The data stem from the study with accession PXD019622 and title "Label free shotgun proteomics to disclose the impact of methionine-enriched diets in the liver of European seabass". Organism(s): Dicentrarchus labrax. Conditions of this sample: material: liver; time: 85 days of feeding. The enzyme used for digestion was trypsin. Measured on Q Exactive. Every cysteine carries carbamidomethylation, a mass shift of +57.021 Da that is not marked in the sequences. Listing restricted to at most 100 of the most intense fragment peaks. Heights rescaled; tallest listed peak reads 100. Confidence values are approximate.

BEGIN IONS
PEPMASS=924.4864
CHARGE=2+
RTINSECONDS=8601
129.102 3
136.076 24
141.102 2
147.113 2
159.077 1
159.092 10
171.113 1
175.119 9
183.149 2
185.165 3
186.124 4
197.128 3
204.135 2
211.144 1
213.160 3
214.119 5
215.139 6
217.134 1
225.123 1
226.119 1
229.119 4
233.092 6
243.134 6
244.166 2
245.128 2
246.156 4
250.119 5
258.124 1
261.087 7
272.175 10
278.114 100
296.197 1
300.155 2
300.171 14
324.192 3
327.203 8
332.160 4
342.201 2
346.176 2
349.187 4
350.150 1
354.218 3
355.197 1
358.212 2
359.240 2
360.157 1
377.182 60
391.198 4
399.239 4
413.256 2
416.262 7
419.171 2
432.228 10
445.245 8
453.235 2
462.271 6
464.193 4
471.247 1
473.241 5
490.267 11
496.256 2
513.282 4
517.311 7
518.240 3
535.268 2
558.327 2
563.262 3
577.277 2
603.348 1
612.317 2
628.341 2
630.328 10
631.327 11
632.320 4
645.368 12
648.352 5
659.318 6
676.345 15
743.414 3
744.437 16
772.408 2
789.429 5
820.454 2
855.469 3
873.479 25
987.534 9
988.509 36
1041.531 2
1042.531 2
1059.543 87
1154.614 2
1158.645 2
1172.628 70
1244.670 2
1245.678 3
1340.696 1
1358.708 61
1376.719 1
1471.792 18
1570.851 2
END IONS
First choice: YNVLWIADEVQTGLAR, 99%
PTMs: none; Molecular formula: C84H130N22O25; Calculated monoisotopic mass: 1846.9577 Da; Error: +0.3 ppm; Matched intensity: 81%; Measured neutral mass: 1846.958 Da; Order taken from the database: Y1-N2
Marked peaks: 175.119 is y1 | 246.156 is y2 | 359.240 is y3 | 416.262 is y4 | 517.311 is y5 | 645.368 is y6 | 744.437 is y7 | 873.479 is y8 | 988.509 is y9 | 1059.543 is y10 | 1172.628 is y11 | 1358.708 is y12 | 1471.792 is y13 | 1570.851 is y14 | 278.114 is b2 | 377.182 is b3 | 490.267 is b4 | 676.345 is b5 | 789.429 is b6 | 399.239 is y4-NH3 | 628.341 is y6-NH3 | 855.469 is y8-H2O | 1041.531 is y10-H2O | 1154.614 is y11-H2O | 1340.696 is y12-H2O | 261.087 is b2-NH3 | 360.157 is b3-NH3 | 473.241 is b4-NH3 | 659.318 is b5-NH3 | 772.408 is b6-NH3 | 250.119 is a2 | 349.187 is a3 | 462.271 is a4 | 648.352 is a5 | 159.077 is internal TG | 171.113 is internal GL | 185.165 is internal VL-CO | 186.124 is internal NV-CO | 213.160 is internal VL | 214.119 is internal NV | 229.119 is internal EV | 272.175 is internal LW-CO | 300.155 is internal IAD | 300.171 is internal LW | 327.203 is internal NVL | 413.256 is internal LWI | 513.282 is internal NVLW | 136.076 is Imm-Y | 159.092 is Imm-W